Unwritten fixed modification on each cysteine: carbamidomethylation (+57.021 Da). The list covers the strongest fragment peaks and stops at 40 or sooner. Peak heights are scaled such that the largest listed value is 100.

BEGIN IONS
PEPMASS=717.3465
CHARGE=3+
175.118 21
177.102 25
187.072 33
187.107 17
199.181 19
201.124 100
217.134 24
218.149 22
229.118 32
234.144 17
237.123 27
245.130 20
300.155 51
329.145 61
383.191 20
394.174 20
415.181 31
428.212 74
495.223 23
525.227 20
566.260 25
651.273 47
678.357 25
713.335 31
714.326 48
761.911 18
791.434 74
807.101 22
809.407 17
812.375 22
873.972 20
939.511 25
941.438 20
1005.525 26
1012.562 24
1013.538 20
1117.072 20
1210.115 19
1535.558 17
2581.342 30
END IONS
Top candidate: VNDVVFPFGFSDIFATCSK
Probability correct: 0.99
Calculated mass: 2149.0190 Da | Precursor error: -0.6 ppm | Bonds covered: 9 of 18 | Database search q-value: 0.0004 | From protein: Cilia- and flagella-associated protein 52 (NEMVEDRAFT_v1g84810, A7RKM0) | Protein's organism: Nematostella vectensis | Stretches of unproven order: V1-D3, F6-S11, D12-I13, S18-K19
Assignments: y2 (234.144); b3 (329.145); y3 (394.174); b4 (428.212); y4 (495.223); y5 (566.260); int(PFGFSD) (651.273); y6 (713.335); y14^2+ (812.375); y8 (941.438)

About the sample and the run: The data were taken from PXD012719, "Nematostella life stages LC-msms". In terms of species, the sample is from Nematostella vectensis. Digestion was done with trypsin. Acquisition instrument: Q Exactive. Fragment peaks have been charge-reduced to 1+ wherever their charge could be determined.